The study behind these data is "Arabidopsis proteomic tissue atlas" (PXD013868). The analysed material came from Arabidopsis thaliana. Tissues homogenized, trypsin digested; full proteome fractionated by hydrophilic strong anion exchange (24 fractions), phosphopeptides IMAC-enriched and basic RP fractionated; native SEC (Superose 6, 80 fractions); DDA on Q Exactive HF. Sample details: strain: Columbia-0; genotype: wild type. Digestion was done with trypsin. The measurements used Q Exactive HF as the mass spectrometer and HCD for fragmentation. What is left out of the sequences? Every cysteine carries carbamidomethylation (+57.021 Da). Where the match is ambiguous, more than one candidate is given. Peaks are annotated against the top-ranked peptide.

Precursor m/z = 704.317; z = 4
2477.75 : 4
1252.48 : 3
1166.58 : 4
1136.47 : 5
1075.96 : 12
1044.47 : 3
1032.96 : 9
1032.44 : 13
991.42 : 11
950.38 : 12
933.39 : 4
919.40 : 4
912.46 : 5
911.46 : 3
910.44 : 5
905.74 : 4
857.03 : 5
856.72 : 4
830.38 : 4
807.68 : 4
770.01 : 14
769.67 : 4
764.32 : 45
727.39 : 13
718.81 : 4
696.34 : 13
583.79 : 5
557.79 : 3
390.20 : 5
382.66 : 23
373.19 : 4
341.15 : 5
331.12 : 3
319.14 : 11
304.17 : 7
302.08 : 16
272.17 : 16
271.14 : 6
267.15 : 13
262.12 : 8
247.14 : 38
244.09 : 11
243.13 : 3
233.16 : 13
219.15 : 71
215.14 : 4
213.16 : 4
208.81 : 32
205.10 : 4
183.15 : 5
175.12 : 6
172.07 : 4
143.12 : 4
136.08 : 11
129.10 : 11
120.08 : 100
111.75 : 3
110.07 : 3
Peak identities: {"y1": 175.12, "y6": 764.32, "y6++": 382.66, "y8": 950.38, "y9": 1136.47, "y12++": 718.81, "y15++": 933.39, "y17++": 1032.44, "y18++": 1075.96, "y20+++": 769.67, "y21+++": 807.68, "y23+++": 905.74, "b2": 247.14, "a2": 219.15, "int NG": 172.07, "int FN": 262.12, "int NGV": 271.14, "int FNG": 319.14, "imm(H)": 110.07, "imm(F)": 120.08, "imm(Y)": 136.08}
Assignment: VFFNGVSPTHYEGKDWGEPMNSCR
Posterior probability: 99%
Alternative assignments: none in contention
Calculated mass: 2813.2326 Da
Explained intensity: 59%
Bonds covered: 12 of 23
Observed mass: 2813.239 Da